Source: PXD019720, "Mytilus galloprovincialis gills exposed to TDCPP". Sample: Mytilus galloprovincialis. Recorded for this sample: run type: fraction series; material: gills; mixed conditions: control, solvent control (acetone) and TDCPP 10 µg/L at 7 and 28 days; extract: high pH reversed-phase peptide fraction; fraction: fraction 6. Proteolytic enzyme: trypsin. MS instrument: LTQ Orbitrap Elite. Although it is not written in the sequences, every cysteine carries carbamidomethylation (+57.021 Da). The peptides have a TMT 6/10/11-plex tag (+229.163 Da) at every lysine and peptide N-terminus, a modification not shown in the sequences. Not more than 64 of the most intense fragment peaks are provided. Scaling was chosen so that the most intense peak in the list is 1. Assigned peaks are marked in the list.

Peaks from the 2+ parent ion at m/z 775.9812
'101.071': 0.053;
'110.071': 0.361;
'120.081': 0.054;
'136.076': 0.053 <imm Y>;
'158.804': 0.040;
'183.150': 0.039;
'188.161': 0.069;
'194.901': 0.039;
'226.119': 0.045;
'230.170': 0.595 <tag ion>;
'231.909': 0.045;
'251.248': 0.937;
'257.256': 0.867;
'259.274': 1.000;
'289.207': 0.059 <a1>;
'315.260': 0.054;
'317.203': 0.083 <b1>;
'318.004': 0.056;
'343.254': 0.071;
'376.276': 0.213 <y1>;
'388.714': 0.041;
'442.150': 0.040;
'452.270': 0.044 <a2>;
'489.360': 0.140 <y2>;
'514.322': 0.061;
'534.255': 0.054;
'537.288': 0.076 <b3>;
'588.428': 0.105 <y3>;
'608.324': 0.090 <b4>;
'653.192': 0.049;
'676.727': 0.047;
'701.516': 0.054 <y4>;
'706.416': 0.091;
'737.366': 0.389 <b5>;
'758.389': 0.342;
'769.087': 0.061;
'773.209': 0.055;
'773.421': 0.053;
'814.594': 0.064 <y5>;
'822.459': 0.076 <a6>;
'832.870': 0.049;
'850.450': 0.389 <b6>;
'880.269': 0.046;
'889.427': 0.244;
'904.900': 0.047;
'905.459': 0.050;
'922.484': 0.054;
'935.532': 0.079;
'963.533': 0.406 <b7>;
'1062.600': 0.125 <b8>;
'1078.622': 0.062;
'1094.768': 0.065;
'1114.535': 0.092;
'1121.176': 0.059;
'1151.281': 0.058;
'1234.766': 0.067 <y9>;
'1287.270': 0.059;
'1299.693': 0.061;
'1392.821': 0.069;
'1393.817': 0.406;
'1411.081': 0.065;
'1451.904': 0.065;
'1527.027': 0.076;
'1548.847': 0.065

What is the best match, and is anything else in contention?
SYGAELLVIK (very high)

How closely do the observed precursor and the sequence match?
Theoretical m/z 775.9815; mass error -0.4 ppm.

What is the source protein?
2'-5'-oligoadenylate synthetase 1 domain-containing protein (MGAL_10B081065, A0A8B6D4F3), residues 226 to 235.

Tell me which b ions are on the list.
b1, b3, b4, b5, b6, b7 and b8.

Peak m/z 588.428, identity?
m/z 588.428 = y3; the last 3 residues (VIK), charge 1+.